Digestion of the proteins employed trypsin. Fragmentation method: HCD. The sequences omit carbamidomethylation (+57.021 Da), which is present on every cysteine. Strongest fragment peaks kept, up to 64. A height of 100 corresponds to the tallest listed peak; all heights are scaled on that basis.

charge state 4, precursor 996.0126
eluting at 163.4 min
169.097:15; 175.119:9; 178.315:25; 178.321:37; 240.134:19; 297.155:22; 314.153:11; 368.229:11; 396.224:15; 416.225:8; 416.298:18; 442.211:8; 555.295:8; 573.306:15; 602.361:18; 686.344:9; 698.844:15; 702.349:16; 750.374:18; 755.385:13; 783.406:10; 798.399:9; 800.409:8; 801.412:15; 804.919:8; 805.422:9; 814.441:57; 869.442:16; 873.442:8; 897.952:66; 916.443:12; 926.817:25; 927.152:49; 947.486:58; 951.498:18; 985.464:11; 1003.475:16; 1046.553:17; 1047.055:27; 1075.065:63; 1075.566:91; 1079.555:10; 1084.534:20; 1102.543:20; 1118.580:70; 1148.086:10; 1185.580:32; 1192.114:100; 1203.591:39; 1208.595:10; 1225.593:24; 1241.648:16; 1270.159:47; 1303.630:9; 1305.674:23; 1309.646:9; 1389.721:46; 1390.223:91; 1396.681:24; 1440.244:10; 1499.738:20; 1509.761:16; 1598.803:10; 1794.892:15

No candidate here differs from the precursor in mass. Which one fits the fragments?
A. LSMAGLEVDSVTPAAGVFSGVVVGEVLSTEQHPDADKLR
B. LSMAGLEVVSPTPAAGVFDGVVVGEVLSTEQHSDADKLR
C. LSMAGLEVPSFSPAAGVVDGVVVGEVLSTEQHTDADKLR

Candidate A: LSMAGLEVDSVTPAAGVFSGVVVGEVLSTEQHPDADKLR. Matches among the b and y ions: 36 for A, 9 for B and 6 for C.

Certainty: confident, 99%
Fragment assignments:
mz,ion
169.097,PA internal
175.119,y1
240.134,PAA internal
297.155,PAAG internal
314.153,b3-H2O
396.224,PAAGV internal
416.298,y3
442.211,b5-H2O
555.295,b6-H2O
573.306,b6
602.361,y5
698.844,y12++
702.349,b7
755.385,y13++
783.406,b8-H2O
801.412,b8
804.919,y14++
805.422,y14++ 13C
814.441,y7
869.442,y15++
897.952,y16++
916.443,b9
926.817,y27+++
927.152,y27+++ 13C
947.486,y17++
951.498,y8
985.464,b10-H2O
1003.475,b10
1046.553,y19++
1047.055,y19++ 13C
1075.065,y20++
1075.566,y20++ 13C
1079.555,y9
1084.534,b11-H2O
1102.543,b11
1118.580,y21++
1185.580,b12-H2O
1192.114,y22++
1203.591,b12
1208.595,y10
1241.648,y23++
1270.159,y24++
1305.674,y25++
1309.646,y11
1389.721,y27++
1390.223,y27++ 13C
1396.681,y12
1440.244,y28++
1499.738,b16
1509.761,y13
1598.803,b17
1794.892,y16